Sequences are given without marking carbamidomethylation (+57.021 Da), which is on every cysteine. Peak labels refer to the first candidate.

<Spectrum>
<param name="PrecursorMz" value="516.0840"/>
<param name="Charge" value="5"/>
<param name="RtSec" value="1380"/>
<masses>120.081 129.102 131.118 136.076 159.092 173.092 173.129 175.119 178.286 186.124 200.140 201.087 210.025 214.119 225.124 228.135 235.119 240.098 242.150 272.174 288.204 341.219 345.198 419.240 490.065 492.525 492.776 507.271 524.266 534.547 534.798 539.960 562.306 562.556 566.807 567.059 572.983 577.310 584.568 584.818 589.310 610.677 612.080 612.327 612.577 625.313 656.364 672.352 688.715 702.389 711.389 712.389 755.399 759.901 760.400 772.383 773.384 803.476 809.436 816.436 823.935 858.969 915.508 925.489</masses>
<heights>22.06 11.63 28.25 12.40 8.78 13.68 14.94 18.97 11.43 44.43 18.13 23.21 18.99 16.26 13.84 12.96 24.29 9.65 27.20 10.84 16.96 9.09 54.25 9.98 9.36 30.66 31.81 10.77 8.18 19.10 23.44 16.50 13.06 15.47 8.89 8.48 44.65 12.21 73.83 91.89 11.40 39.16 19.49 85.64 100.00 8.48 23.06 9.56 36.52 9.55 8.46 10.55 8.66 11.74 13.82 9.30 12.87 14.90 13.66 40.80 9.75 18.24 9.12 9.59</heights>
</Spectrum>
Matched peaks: 175.119 y1 | 345.198 y5^2 | 759.901 y13^2 | 809.436 y14^2 | 539.960 y14^3 | 858.969 y15^2 | 572.983 y15^3 | 915.508 y16^2 | 610.677 y16^3 | 656.364 y17^3 | 688.715 y18^3 | 712.389 y19^3 | 242.150 b2 | 711.389 b20^3 | 225.124 b2-NH3 | 419.240 int APHI | 120.081 immonium F | 760.400 y13^2 iso1
Ranked matches:
1. LQAEAPHIVVGTPGRVFDMLNRR (very high, 99%)
Mass error: +1.2 ppm; Intensity explained: 28%; Bonds covered: 11 of 22; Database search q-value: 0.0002; Measured neutral mass: 2575.384 Da

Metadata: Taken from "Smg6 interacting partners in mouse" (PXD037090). The analysed material came from Mus musculus. The sample: material: chromatoid body from testis; genotype: Smg6 germ-cell conditional knockout (Ngn3-Cre); extract: DDX4 immunoprecipitation (chromatoid body isolation). Protease for the digest: trypsin. Fragmentation was carried out by HCD, with LTQ Orbitrap Elite as the instrument.